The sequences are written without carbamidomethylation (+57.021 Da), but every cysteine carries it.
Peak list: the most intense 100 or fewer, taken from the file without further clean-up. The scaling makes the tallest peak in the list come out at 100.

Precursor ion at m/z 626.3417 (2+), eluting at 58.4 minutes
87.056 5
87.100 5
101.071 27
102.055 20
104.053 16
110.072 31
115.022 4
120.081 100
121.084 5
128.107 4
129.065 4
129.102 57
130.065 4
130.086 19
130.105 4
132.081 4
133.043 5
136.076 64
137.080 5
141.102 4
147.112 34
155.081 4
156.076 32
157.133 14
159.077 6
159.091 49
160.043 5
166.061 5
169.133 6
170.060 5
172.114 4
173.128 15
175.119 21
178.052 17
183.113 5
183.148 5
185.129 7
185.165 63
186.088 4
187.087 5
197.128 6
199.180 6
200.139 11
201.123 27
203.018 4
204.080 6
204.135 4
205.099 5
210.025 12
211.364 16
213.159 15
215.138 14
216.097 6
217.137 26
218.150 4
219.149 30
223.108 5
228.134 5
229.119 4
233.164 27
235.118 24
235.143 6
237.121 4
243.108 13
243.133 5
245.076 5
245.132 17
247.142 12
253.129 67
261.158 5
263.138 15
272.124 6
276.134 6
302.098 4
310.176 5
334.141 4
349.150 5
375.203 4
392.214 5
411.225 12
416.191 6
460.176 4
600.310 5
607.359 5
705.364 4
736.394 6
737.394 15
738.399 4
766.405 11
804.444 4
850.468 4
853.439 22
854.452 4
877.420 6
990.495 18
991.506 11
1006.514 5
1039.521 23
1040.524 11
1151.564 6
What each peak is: 147.112 (y1 +K), 310.176 (y2 +Y), 411.225 (y3 +T), 766.405 (y6 +NQL), 853.439 (y7 +S), 1039.521 (y8 +W), 213.159 (b2 +LV), 600.310 (b5 +WSN), 129.102 (y1-H2O), 130.086 (y1-NH3), 185.165 (a2), 87.056 (imm. N), 101.071 (imm. Q), 136.076 (imm. Y), 159.091 (imm. W), 130.105 (y1-H2O isotope), 137.080 (imm. Y isotope), 1040.524 (y8 isotope)
Peptide call: LVWSNQLTYK 0.99
PTMs: none
Chemical formula: C59H90N14O16
Error: +2.3 ppm

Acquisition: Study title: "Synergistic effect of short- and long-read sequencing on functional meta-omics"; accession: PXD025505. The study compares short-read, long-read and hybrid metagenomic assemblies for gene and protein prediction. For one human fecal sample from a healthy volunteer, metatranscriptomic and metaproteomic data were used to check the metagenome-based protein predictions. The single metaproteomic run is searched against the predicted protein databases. Conditions of this sample: organism: human gut metagenome; material: feces; clinical group: healthy; extract: protein fraction from sequential DNA/RNA/protein extraction, in-gel tryptic digest. Protein digestion was performed with trypsin. Which instrument? Q Exactive HF.